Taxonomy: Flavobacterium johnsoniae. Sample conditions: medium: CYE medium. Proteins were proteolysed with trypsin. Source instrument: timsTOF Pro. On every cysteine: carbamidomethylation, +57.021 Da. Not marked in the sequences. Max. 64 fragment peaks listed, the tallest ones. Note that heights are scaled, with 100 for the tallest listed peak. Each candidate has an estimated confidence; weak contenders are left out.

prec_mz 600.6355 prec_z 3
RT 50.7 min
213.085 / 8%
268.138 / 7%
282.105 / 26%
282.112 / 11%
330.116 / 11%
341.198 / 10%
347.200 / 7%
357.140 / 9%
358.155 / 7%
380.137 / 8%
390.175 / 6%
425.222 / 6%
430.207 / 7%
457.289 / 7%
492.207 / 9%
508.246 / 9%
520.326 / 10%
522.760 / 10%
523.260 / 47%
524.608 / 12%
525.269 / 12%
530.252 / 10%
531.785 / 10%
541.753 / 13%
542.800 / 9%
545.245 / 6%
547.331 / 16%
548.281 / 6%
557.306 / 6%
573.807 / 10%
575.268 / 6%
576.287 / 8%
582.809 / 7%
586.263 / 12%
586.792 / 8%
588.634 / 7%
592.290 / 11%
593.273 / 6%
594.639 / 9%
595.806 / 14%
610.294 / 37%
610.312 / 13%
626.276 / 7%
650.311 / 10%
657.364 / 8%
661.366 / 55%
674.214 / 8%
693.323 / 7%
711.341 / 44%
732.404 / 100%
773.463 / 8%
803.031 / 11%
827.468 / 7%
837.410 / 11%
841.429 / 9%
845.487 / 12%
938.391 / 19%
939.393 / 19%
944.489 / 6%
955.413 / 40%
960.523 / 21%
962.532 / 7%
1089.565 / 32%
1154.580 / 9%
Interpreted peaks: 523.260 (y4), 610.294 (y5 +S), 711.341 (y6 +T), 955.413 (y8 +DE), 661.366 (b6), 732.404 (b7 +A), 845.487 (b8 +L), 960.523 (b9 +D), 1089.565 (b10 +E), 595.806 (b11(2+) +T), 593.273 (y5-NH3), 938.391 (y8-NH3), 939.393 (y8-NH3+i)
First choice: KTFGINALDETSGYQR - confident, 99%
Modified residues: none
Calculated mass: 1798.8850 Da
Precursor mass error: -0.2 ppm
Explained intensity: 49%
Cleavages seen: 7 of 15
Protein match: SusC-like TonB-dependent receptor (Fjoh_0403, A5FMY7)
Position in protein: 541-556
Precursor neutral mass: 1798.885 Da
Termini: one end was not made by the enzyme